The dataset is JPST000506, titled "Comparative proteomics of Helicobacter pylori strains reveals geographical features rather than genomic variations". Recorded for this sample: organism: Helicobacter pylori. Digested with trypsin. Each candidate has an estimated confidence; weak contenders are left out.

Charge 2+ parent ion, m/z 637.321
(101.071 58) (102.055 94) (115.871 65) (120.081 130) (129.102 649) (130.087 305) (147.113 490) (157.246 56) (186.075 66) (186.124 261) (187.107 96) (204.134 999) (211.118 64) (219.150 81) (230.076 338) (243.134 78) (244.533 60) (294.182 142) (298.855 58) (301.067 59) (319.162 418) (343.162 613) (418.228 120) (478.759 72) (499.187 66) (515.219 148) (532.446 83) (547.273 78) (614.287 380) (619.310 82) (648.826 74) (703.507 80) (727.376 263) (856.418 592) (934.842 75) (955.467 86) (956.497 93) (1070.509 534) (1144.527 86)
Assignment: [Carbamidomethyl]-ARDDVIEVDGK [30%]; alternatively ARDD[Carbamidomethyl]VIEVDGK [20%]; alternatively ARD[Carbamidomethyl]DVIEVDGK [20%]
Too few site-determining ions to place the modification firmly.
Neutral mass: 1272.627 Da
Ion assignments for the first candidate: 147.11 is y1 +K, 204.13 is y2 +G, 319.16 is y3 +D, 418.23 is y4 +V, 547.27 is y5 +E, 515.22 is b4, 614.29 is b5 +V, 727.38 is b6 +I, 856.42 is b7 +E, 955.47 is b8 +V, 1070.51 is b9 +D, 129.10 is y1-18, 130.09 is y1-17, 186.12 is y2-18, 187.11 is y2-17, 101.07 is a1, 243.13 is internal-IE, 102.06 is imm E